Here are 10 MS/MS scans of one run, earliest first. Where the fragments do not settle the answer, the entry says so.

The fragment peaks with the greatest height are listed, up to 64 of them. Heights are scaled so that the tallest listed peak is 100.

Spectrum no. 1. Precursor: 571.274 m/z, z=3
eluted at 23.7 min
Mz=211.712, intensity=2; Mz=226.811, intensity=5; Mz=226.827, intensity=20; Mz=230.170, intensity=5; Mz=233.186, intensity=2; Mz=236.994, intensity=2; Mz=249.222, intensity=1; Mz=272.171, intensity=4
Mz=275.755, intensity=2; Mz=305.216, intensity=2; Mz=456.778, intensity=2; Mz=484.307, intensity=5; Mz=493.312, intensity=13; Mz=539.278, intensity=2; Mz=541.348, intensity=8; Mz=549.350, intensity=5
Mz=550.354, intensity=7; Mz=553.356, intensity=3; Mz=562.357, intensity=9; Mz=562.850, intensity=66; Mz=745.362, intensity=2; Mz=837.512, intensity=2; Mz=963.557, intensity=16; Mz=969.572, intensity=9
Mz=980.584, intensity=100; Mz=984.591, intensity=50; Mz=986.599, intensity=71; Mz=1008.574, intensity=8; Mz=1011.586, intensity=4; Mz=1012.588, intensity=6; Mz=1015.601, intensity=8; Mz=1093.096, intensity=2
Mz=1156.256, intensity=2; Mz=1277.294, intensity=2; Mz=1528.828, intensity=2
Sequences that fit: none found

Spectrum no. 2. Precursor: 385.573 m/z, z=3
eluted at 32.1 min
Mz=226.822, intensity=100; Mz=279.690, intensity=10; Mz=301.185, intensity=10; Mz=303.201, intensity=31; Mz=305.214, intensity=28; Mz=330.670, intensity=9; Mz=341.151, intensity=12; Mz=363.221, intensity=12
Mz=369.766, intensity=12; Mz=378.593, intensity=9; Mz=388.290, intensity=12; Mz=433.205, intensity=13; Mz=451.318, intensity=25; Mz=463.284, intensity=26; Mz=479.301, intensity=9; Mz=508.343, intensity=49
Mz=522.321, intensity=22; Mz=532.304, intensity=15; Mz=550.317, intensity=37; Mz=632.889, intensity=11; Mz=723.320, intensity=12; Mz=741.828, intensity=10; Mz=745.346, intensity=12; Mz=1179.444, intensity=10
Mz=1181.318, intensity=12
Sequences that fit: unidentified

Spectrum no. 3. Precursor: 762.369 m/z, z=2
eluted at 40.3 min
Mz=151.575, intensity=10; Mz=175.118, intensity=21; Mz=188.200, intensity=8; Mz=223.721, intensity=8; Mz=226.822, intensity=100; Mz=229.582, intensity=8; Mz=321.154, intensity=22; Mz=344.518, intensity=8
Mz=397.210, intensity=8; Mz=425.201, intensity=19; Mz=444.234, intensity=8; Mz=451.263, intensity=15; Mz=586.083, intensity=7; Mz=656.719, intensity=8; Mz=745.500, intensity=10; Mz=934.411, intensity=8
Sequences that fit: no reliable match

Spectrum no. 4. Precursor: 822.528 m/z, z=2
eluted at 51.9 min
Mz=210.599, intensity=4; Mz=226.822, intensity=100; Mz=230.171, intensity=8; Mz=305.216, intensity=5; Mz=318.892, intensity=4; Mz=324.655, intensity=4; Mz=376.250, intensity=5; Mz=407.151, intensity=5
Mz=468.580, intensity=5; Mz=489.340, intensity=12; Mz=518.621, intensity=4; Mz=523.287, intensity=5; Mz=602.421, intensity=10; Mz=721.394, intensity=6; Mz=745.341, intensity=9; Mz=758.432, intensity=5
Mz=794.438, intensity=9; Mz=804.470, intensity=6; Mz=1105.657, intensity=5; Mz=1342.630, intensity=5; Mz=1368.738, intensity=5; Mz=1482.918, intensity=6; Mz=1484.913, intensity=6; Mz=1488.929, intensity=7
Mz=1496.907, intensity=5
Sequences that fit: none found

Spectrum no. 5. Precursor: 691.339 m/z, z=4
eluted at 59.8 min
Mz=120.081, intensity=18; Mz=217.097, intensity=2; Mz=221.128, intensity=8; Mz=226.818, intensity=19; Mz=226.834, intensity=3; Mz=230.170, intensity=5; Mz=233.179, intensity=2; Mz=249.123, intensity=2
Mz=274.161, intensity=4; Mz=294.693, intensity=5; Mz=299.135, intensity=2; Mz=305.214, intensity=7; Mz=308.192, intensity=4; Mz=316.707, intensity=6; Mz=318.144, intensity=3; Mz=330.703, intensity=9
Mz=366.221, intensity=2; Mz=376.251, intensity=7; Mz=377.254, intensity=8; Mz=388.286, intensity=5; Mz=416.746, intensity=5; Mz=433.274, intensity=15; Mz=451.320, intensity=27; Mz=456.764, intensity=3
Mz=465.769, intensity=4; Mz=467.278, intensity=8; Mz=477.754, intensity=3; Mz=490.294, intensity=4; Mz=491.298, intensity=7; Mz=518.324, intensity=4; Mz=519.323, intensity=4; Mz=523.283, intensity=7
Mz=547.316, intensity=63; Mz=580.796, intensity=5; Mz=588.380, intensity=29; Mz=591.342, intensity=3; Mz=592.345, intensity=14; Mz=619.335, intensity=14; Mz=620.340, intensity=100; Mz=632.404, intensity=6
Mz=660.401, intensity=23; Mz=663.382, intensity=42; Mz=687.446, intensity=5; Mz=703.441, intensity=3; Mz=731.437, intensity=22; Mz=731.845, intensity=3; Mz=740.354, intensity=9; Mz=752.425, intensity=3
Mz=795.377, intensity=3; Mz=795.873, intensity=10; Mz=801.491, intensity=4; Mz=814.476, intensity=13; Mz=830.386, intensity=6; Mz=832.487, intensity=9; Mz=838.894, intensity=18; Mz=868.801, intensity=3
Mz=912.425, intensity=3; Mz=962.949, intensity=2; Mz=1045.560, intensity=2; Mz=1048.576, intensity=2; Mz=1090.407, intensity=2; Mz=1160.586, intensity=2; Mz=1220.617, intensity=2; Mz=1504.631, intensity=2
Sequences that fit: unassigned

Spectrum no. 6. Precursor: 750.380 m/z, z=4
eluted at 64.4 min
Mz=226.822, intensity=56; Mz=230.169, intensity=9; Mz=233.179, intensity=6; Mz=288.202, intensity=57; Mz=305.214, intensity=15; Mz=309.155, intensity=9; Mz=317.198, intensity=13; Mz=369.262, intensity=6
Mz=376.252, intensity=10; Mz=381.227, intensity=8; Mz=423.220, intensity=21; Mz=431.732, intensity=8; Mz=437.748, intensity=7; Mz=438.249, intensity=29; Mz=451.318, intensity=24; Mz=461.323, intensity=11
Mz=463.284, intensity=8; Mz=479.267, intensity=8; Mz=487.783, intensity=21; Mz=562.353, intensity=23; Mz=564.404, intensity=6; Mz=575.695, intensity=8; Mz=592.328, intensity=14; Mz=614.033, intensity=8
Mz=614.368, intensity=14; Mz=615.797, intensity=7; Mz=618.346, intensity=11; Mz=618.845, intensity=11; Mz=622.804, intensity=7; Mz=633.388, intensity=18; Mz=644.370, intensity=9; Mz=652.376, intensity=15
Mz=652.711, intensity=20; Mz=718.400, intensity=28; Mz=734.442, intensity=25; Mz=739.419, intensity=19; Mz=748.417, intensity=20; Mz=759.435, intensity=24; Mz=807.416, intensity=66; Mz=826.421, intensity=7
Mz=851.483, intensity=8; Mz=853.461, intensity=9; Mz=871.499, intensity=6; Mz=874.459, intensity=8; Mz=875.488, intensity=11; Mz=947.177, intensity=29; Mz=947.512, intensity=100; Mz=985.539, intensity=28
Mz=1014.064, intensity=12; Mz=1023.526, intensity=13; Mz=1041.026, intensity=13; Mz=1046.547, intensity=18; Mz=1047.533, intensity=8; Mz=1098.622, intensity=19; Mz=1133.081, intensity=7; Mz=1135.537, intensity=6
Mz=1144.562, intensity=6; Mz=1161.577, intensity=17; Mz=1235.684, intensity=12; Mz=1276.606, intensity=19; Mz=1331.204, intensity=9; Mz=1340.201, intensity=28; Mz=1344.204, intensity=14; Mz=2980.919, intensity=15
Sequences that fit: no reliable match

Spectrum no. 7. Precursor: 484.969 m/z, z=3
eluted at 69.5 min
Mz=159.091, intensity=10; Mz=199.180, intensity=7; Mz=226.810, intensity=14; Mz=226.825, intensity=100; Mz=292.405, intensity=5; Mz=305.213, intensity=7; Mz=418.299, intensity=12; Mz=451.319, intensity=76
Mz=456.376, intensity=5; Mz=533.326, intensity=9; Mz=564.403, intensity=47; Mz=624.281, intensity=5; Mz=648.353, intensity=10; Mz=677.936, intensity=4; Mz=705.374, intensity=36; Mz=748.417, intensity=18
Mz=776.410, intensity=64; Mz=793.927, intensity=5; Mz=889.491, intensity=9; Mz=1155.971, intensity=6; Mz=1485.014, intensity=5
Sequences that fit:
* [TMTpro]-LDDGALLK[TMTpro] (prob. 0.98)
Calculated monoisotopic mass: 1451.8845 Da
Explained intensity: 63%
Assigned peaks: [(305.213, "intact tag"), (418.299, "b_1"), (451.319, "y_1"), (533.326, "b_2"), (564.403, "y_2"), (648.353, "b_3"), (705.374, "b_4"), (748.417, "a_5"), (776.410, "b_5"), (889.491, "b_6")]

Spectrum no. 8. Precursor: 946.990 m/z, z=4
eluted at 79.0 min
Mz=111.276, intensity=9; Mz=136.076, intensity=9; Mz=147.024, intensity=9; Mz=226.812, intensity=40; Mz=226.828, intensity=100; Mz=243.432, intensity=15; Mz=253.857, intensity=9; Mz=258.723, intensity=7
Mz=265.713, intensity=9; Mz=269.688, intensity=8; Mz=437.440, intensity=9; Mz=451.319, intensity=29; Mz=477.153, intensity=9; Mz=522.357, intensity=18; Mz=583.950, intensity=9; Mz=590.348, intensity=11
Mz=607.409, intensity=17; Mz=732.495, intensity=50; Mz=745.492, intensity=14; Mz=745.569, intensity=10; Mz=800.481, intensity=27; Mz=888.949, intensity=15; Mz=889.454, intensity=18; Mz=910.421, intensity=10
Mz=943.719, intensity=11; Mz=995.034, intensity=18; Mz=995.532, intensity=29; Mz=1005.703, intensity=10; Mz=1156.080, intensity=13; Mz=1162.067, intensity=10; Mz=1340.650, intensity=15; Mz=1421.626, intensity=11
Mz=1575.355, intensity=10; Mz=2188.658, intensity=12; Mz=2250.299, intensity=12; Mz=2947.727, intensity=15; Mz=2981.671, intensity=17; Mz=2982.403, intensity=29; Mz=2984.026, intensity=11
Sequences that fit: no peptide assigned

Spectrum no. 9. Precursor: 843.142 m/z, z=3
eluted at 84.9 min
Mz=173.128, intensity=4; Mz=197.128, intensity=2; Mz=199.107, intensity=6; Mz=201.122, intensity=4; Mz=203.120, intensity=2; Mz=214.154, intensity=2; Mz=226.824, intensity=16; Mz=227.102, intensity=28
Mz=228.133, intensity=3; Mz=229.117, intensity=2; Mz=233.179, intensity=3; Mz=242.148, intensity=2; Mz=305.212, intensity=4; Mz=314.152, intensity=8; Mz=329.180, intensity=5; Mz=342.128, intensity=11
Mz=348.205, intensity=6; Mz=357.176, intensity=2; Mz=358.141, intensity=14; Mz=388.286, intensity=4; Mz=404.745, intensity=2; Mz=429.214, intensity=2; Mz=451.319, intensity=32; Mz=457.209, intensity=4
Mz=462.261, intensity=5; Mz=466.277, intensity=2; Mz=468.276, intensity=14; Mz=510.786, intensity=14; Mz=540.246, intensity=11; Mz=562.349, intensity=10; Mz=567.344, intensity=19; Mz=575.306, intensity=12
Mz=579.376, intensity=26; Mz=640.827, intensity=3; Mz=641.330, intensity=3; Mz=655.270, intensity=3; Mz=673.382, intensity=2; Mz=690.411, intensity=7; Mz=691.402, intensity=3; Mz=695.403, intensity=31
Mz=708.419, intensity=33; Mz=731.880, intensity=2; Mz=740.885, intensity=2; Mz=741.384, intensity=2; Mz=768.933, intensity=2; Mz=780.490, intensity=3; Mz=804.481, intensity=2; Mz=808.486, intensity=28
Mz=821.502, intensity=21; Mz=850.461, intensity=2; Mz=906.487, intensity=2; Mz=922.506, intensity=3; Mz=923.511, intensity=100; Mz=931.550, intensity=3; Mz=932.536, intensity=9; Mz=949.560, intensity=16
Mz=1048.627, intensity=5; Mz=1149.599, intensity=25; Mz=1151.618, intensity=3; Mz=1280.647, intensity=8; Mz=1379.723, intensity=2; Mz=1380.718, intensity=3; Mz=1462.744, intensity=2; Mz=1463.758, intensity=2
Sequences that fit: unassigned

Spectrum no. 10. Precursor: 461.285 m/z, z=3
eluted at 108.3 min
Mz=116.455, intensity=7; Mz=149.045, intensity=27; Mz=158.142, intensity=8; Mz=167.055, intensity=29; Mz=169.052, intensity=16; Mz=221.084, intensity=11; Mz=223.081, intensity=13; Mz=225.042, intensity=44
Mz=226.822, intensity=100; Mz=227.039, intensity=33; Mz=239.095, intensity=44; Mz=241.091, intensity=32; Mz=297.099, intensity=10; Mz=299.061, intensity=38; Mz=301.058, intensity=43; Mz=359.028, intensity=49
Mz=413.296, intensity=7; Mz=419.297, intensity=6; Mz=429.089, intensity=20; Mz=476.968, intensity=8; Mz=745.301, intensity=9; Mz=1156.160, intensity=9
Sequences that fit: not identified

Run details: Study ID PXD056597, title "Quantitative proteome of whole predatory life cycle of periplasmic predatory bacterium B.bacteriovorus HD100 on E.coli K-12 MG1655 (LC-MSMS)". Species sampled: Bdellovibrio bacteriovorus HD100. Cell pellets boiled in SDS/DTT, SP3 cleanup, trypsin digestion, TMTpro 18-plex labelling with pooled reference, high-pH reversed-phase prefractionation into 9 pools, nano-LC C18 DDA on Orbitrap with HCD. Recorded for this sample: strain: HD100 and K-12 MG1655; material: cell pellet; genotype: wild type; medium: Ca/HEPES buffer. The digesting enzyme was trypsin. The data come from Orbitrap Fusion Lumos.